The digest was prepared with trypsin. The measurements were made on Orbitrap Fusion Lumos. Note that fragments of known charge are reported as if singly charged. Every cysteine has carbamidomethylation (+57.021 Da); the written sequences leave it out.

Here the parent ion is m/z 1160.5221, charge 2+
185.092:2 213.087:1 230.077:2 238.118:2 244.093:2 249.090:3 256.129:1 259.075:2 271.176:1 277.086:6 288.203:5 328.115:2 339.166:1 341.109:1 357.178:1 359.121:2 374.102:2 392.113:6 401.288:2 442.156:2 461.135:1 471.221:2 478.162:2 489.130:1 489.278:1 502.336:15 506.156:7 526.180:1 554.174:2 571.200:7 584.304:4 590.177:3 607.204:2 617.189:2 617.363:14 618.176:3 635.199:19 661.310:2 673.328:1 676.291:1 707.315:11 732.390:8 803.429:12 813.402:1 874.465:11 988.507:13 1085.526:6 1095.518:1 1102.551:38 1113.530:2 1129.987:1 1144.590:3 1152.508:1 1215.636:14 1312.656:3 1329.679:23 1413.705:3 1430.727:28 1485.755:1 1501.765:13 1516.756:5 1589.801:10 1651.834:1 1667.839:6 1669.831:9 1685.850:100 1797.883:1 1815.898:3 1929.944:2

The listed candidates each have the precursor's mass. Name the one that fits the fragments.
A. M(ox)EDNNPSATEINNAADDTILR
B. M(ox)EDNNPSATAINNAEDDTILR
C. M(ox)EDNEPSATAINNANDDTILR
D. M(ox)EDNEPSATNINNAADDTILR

The answer is M(ox)EDNEPSATNINNAADDTILR, option D. b and y ions with a match: 14 for A, 9 for B, 13 for C and 18 for D.

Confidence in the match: 99%
Annotation:
1685.850  y16
1102.551  y10
1430.727  y13
1329.679  y12
635.199  b5
502.336  y4
1215.636  y11
617.363  y5
988.507  y9
1501.765  y14
803.429  y7
874.465  y8
732.390  y6
506.156  b4
571.200  b5-CH4SO
277.086  b2
1667.839  y16-H2O
1085.526  y10-NH3
392.113  b3
288.203  y2
584.304  int PSATNI
1413.705  y13-NH3
618.176  b5-NH3
1312.656  y12-NH3
249.090  a2
359.121  int EDN
374.102  b3-H2O
244.093  int NE
185.092  int PS
607.204  a5
328.115  b3-CH4SO
442.156  b4-CH4SO
401.288  y3
259.075  b2-H2O
478.162  a4
230.077  int DN
471.221  int PSATN
617.189  b5-H2O
238.118  int PSA-H2O
357.178  int PSAT
213.087  b2-CH4SO
256.129  int PSA
341.109  int EDN-H2O
271.176  y2-NH3
489.130  b4-NH3